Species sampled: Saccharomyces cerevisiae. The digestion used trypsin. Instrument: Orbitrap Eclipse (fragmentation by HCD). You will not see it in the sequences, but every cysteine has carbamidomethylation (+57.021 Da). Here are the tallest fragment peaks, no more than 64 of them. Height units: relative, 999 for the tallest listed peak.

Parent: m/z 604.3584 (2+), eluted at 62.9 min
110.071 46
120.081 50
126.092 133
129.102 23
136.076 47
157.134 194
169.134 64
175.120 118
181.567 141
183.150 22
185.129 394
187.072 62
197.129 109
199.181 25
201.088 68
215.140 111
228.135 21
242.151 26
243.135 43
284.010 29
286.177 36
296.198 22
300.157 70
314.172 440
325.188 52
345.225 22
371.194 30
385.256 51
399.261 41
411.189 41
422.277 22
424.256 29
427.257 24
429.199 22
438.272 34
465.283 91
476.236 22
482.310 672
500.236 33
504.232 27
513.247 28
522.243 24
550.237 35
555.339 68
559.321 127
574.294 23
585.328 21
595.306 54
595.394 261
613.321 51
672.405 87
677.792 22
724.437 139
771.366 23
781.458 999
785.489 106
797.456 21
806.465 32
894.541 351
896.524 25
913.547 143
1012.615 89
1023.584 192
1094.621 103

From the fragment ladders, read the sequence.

Precursor m/z 604.3584, charge 2+, neutral mass 1206.702 Da.

y series from the C-terminal end, starting value H2O + H+ (19.018):
y1 175.120: +156.102 = R
y3 385.256: +210.136 = a gap, perhaps L/I + P
y4 482.310: +97.054 = P
y5 595.394: +113.084 = L/I
y6 724.437: +129.043 = E
y7 781.458: +57.021 = G
y8 894.541: +113.083 = L/I
y9 1023.584: +129.043 = E
y10 1094.621: +71.037 = A
From the last y ion up to MH+: 113.09 = L/I

b fragments, read from the N-terminus, starting with one proton (1.007):
b2 185.129: +184.122 = a gap, perhaps A + L/I
b3 314.172: +129.043 = E
b4 427.257: +113.085 = L/I
b? 613.321: +186.064 = a gap, perhaps W, or A + D, or E + G

The steps fix LAELGELP[gap 210.136]R, where a mass stands for residues that they leave open. Each L may be isoleucine.

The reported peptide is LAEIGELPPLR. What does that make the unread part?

- PL: calculated 210.137, observed 210.136
The whole peptide comes to 1206.697 Da, against 1206.702 measured.

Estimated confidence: 99%
Interpreted peaks: a2 = 157.134, y1 = 175.120, b2 = 185.129, GE internal = 187.072, AE internal = 201.088, EI-CO internal = 215.140, EI internal = 243.135, a3 = 286.177, EIG internal = 300.157, b3 = 314.172, AEIG internal = 371.194, y3 = 385.256, a4 = 399.261, b4 = 427.257, EIGE internal = 429.199, y4-NH3 = 465.283, y4 = 482.310, a6 = 585.328, b6-H2O = 595.306, y5 = 595.394, b6 = 613.321, y6 = 724.437, y7 = 781.458, y8 = 894.541, y9 = 1023.584, y10 = 1094.621
Another precursor seems to contribute: VPVQILPSLSR [z=2] - b2 = 197.129, b3 = 296.198, b4 = 424.256, y5 = 559.321, y6 = 672.405, y7 = 785.489, y8 = 913.547, y9 = 1012.615